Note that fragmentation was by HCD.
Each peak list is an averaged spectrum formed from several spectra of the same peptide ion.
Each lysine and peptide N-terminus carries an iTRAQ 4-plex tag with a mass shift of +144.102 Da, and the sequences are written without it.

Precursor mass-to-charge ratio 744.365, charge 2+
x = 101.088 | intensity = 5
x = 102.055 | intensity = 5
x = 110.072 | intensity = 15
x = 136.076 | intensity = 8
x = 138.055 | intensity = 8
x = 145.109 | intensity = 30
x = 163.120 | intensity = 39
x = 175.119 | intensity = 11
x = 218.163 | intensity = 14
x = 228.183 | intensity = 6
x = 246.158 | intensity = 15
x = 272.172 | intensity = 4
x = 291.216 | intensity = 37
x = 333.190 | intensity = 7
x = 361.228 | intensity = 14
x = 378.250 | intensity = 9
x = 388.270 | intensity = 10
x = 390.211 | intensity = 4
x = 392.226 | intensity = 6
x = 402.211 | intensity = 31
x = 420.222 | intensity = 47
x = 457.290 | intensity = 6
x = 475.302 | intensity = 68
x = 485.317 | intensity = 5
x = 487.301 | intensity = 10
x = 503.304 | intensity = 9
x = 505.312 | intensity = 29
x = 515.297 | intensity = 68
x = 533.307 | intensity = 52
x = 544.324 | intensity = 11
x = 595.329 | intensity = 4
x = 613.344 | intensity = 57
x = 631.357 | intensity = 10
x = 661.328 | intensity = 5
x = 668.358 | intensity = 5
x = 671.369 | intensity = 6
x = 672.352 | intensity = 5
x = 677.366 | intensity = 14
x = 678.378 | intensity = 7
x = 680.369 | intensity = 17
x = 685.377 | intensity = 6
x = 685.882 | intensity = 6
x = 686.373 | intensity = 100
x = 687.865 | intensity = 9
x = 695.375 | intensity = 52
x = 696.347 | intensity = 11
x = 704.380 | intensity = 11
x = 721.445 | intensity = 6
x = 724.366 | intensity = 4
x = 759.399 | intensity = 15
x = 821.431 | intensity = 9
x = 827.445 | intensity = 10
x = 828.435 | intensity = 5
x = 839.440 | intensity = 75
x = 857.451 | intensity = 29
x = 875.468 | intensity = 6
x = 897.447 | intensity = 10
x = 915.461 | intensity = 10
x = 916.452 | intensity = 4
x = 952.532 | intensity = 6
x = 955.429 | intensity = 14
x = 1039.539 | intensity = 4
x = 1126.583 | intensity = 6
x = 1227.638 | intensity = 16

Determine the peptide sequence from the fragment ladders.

The 2+ precursor ion, m/z 744.365, has neutral mass 1486.715 Da.

y series, read from the C-terminus, starting from water plus a proton (19.018):
y1 291.216: +272.198 = K(+144.10)
y2 378.250: +87.034 = S
y3 475.302: +97.052 = P
y 955.429: +480.127 = a stretch of undetermined residues
End of the y ladder to MH+: 532.29 = a stretch of undetermined residues

The b series is read from the N-terminus and starts from a proton (1.007):
b1 246.158: +245.151 = T with the terminal +144.10
b2 333.190: +87.032 = S
b3 420.222: +87.032 = S
b4 533.307: +113.085 = L/I
b6 759.399: +226.092 = possibly E + P (order not shown)

The complement of y 475.302 lies 254.03 from b 759.399: a stretch of undetermined residues

Result: TSSL[226.092][254.03]PSK, incomplete where a mass is shown. L stands for leucine or isoleucine, which have the same mass.

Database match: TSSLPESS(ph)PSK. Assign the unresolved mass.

The gap of 226.092 is PE, calculated 226.095.
The gap of 254.03 is SS(ph), calculated 254.030.
Peptide mass: 1486.716 Da (calculated).

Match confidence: 90%
Other possibilities: TSSLPES(ph)SPSK - 10%
Assigned peaks, taking the likeliest candidate: {"291.216": "y1", "378.250": "y2", "475.302": "y3", "955.429": "y7", "246.158": "b1", "333.190": "b2", "420.222": "b3", "533.307": "b4", "759.399": "b6", "457.290": "y3-H2O", "544.324": "y4-H3PO4", "631.357": "y5-H3PO4", "857.451": "y7-H3PO4", "402.211": "b3-H2O", "515.297": "b4-H2O", "915.461": "b8-H3PO4", "218.163": "a1", "392.226": "a3", "505.312": "a4", "695.375": "precursor-H3PO4^2", "102.055": "Imm-E", "145.109": "tag ion", "916.452": "b8-H3PO4 isotope"}